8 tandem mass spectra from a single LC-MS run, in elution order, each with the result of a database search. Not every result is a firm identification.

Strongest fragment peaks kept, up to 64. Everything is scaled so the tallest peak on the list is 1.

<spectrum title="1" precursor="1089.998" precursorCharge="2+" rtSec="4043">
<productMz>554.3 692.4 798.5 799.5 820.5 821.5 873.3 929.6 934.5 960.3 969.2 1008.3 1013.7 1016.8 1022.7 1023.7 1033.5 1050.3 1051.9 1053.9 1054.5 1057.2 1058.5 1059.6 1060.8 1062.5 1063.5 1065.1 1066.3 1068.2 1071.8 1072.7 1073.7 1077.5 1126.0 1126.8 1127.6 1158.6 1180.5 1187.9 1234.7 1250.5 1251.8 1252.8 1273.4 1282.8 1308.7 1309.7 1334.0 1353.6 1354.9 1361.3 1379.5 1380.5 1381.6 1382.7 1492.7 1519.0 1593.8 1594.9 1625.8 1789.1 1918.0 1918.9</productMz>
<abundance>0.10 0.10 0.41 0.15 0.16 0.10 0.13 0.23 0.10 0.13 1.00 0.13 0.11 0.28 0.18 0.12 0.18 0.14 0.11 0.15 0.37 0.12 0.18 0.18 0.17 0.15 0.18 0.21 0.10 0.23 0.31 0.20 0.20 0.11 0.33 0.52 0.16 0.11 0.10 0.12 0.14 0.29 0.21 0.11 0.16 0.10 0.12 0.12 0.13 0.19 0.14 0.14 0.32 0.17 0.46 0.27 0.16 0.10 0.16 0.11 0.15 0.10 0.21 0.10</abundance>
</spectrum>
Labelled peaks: 554.3 = y4 | 798.5 = y6 +PF | 929.6 = y7 +M | 1058.5 = y8 +E | 1308.7 = y10 +E(na)V | 1379.5 = y11 +A | 1492.7 = y12 +I | 1593.8 = y13 +T | 969.2 = y18++ | 1033.5 = y19++ +E | 1022.7 = b11 | 1250.5 = b13 +VE | 1381.6 = b14 +M | 1625.8 = b16 +PF | 1789.1 = b17 +Y | 1918.0 = b18 +E | 799.5 = y6 isotope | 1023.7 = b11 isotope | 1309.7 = y10 isotope | 1380.5 = y11 isotope | 1382.7 = b14 isotope | 1594.9 = y13 isotope | 1918.9 = b18 isotope
Peptide: LEGAGSATIAEVEMPFYEDK plus a sodium ion in place of a proton (+21.982 Da), site not determined - probable

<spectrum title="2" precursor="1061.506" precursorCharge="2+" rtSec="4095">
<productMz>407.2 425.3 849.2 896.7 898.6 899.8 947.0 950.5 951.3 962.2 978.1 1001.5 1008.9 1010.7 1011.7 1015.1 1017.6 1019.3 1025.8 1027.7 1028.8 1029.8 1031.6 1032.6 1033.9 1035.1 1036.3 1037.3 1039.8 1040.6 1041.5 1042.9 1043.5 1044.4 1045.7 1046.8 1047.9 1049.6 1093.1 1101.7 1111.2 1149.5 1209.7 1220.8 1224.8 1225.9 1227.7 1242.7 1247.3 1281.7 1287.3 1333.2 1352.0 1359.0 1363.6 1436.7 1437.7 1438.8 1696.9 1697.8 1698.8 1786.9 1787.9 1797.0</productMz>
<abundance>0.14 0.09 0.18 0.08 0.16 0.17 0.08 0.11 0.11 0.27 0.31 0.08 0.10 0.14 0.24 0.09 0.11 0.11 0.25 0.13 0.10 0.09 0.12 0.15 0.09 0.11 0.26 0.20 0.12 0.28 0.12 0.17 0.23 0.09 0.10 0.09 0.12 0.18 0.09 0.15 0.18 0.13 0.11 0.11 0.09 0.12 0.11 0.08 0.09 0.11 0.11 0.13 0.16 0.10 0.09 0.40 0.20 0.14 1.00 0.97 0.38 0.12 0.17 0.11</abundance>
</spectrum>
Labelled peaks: 896.7 = y7 | 1224.8 = y10 +ITN | 1436.7 = y12 +PD | 1696.9 = y14 +PY | 849.2 = y14++ | 898.6 = y15++ +V | 1017.6 = y17++ +HT | 425.3 = b4 | 1786.9 = b16 | 407.2 = b4-H2O | 1010.7 = b9 or y8 | 1437.7 = y12 isotope | 1697.8 = y14 isotope
Peptide: SHTVPYPDITNFLSVDC(cam)R with an M+1 precursor - probable

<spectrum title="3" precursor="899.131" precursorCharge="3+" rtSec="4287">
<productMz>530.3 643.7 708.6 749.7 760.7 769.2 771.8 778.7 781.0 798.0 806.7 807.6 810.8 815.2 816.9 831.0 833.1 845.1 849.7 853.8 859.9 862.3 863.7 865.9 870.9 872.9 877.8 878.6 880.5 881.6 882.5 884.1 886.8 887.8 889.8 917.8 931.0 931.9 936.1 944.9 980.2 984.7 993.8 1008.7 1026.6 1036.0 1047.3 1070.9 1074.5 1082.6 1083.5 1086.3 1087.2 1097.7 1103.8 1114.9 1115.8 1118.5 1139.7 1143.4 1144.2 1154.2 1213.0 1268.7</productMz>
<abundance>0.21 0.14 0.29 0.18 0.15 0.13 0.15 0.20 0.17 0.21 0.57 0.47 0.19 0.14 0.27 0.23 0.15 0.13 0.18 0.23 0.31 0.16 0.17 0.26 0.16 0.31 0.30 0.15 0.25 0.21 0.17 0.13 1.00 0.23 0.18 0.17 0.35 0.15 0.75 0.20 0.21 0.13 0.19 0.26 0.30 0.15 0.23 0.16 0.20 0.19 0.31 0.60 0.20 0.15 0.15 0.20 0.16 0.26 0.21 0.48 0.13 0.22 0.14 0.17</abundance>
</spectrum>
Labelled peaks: 806.7 = y7 | 781.0 = b15++ | 845.1 = b17++ +AG | 944.9 = b19++ +TV | 1026.6 = b20++ +Y | 1118.5 = b22++ +LA | 1154.2 = b23++ +A | 886.8 = b18-H2O++ | 936.1 = b19-H2O++ | 530.3 = y5 or b5
Peptide: FPSPTPTNNFALDGTAGTVYLAAVNR with an M+1 precursor - uncertain

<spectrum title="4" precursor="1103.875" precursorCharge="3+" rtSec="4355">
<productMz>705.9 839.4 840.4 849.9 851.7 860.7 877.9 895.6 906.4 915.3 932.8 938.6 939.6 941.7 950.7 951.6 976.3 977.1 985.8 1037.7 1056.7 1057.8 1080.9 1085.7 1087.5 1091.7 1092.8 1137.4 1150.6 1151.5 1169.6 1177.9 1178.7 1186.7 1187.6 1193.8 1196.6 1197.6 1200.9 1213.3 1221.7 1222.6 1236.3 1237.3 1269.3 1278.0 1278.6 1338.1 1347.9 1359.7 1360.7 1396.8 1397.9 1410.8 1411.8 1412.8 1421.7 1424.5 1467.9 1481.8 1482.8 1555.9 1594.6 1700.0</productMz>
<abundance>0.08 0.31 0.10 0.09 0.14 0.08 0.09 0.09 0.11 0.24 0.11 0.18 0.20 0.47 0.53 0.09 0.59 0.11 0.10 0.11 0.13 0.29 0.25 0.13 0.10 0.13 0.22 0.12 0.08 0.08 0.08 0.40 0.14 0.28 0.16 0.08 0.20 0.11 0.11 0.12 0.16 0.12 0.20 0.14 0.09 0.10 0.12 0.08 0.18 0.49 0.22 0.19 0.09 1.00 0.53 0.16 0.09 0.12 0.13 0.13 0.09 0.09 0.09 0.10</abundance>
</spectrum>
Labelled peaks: 839.4 = y7 | 938.6 = y8 +V | 1037.7 = y9 +V | 1150.6 = y10 +L | 1410.8 = y12 +PY | 705.9 = y12++ | 1481.8 = y13 +A | 877.9 = y15++ +C(cam)L | 976.3 = y17++ +PV | 1057.8 = y18++ +Y | 1196.6 = b13 | 1359.7 = b14 +Y | 1555.9 = b16 +PV | 915.3 = b18++ +C(cam)L | 950.7 = b19++ +A | 1080.9 = b21++ +PY | 1137.4 = b22++ +L | 1186.7 = b23++ +V | 1424.5 = b27++ | 1467.9 = b28++ +S | 941.7 = b19-H2O++ | 1177.9 = b23-H2O++ | 840.4 = y7 isotope | 1197.6 = b13 isotope | 1360.7 = b14 isotope | 1411.8 = y12 isotope | 1482.8 = y13 isotope
Peptide: ATPSAGHLSSSSIYPVC(cam)LAPYLVVTTC(pam)SDNK - outside chance

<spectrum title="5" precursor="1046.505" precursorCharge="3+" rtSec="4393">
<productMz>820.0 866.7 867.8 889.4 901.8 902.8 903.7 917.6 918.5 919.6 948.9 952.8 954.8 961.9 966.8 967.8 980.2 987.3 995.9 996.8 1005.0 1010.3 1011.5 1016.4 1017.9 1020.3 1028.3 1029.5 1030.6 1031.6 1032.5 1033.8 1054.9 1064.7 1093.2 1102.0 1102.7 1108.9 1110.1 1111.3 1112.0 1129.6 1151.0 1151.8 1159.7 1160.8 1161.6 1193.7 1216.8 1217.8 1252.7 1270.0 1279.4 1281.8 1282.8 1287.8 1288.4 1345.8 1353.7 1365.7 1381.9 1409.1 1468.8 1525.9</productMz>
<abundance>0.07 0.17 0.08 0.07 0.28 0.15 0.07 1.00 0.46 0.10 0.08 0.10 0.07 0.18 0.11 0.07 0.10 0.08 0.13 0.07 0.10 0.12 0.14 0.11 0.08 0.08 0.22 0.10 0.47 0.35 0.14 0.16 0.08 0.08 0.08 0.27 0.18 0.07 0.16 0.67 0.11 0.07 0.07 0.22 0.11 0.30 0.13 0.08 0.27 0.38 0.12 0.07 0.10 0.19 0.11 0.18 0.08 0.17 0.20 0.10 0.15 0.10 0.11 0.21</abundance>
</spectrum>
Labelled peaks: 917.6 = y8 | 1030.6 = y9 +L | 1129.6 = y10 +V | 1216.8 = y11 +S | 1108.9 = y20++ | 1287.8 = y23++ +EQT | 1409.1 = y25++ +EI | 1525.9 = y27++ +YA | 961.9 = b17++ | 1005.0 = b18++ +S | 1054.9 = b19++ +V | 1111.3 = b20++ +L | 1281.8 = b23++ +PDE | 1345.8 = y12-H2O | 952.8 = b17-H2O++ | 918.5 = y8 isotope | 1031.6 = y9 isotope
Peptide: SYAEIEQTITLDHSEGFSVLPDELC(pam)AAK - outside chance

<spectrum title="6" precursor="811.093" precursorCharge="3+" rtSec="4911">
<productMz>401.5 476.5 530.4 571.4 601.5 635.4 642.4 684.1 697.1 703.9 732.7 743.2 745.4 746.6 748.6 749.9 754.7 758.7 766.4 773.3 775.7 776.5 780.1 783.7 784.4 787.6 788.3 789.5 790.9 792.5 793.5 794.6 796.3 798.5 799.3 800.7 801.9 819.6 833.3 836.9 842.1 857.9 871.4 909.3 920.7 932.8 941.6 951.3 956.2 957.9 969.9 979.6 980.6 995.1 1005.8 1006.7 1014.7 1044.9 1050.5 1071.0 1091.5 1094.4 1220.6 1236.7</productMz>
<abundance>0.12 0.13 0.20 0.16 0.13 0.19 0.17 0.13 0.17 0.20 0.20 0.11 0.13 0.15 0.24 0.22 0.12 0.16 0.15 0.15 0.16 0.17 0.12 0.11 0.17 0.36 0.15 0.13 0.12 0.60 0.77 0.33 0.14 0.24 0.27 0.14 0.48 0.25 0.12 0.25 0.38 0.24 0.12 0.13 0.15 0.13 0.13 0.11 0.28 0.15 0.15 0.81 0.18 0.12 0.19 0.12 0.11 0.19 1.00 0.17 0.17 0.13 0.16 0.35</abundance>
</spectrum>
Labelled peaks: 635.4 = y5 | 748.6 = y6 +I | 819.6 = y7 +A | 932.8 = y8 +L | 787.6 = y14++ | 1014.7 = y18++ | 1050.5 = y19++ +A | 758.7 = b7 | 857.9 = b8 +V | 842.1 = b16++ | 956.2 = b18++ +ID | 749.9 = y20+++ or b14++ | 1005.8 = b19++ or y18-H2O++
Peptide: ALFALLEVPKGDDELAIDVMDR with an M+1 precursor - secure

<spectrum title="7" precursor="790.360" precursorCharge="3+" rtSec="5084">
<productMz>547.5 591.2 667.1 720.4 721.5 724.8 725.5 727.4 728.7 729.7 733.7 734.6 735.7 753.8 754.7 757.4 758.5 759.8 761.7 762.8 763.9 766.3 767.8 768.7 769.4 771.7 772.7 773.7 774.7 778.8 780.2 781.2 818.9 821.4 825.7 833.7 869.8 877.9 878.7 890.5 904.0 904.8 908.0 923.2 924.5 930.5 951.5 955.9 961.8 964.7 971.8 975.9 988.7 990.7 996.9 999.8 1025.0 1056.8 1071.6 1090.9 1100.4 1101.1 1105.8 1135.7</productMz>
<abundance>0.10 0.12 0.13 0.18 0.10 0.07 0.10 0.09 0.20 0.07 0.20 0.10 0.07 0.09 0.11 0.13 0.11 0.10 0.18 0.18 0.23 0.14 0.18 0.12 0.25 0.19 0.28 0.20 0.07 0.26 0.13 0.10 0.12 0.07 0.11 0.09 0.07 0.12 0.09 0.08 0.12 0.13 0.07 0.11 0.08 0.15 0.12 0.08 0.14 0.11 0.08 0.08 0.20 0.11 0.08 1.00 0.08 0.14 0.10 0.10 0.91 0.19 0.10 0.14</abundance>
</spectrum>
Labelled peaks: 720.4 = y5 | 833.7 = y6 +L | 904.8 = y7 +A | 869.8 = y13++ | 999.8 = y15++ +PY | 1056.8 = y16++ +N | 1100.4 = y17++ +S | 1135.7 = y18++ +A | 825.7 = b14++ | 733.7 = b7 or b12++ | 721.5 = y5 isotope
Peptide: VASNPYTWFTM(ox)EALEETWR with a sodium ion in place of a proton (+21.982 Da); the site is not settled - probable

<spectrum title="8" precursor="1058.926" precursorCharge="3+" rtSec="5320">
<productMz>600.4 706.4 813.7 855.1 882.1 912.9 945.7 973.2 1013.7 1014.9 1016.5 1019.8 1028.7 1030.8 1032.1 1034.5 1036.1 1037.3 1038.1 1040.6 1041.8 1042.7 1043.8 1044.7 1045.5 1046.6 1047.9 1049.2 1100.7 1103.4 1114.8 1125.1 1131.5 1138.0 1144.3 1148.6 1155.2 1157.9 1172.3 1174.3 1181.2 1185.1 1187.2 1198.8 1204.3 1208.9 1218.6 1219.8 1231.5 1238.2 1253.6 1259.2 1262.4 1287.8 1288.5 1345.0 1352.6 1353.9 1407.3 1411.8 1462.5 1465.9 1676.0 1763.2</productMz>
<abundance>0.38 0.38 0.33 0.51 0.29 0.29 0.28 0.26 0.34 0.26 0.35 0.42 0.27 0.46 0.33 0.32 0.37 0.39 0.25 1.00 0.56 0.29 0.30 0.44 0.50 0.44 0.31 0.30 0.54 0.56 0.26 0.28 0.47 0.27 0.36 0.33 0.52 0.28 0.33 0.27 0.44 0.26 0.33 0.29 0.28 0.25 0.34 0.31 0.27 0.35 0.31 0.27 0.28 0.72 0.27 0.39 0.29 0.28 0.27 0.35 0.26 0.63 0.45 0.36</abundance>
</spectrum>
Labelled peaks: 600.4 = y5 | 813.7 = y7 +NV | 1013.7 = y9 +SL | 1114.8 = y10 +T | 1411.8 = y13 +PAE | 855.1 = y16++ +PLS | 912.9 = y17++ +D | 1187.2 = y22++ | 1100.7 = b11 | 1465.9 = b14 +HID | 1676.0 = b16 +PL | 1763.2 = b17 +S | 882.1 = b17++ | 1030.8 = b20++ +PAE | 1125.1 = b22++ +TS | 1181.2 = b23++ +L | 1238.2 = b24++ +N | 1287.8 = b25++ +V | 1345.0 = b26++ +N | 1028.7 = y19-H2O++
Peptide: LALGIFSVSVLHIDPLSPAETSLNVNPLTR with an M+1 precursor - probable

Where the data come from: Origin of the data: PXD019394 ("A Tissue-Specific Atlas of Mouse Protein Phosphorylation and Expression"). The biological source of the sample is Mus musculus. Proteins were proteolysed with trypsin. Fragmentation was carried out by CID, with LTQ Orbitrap as the instrument. Expect fragment mass errors of up to 0.5 m/z.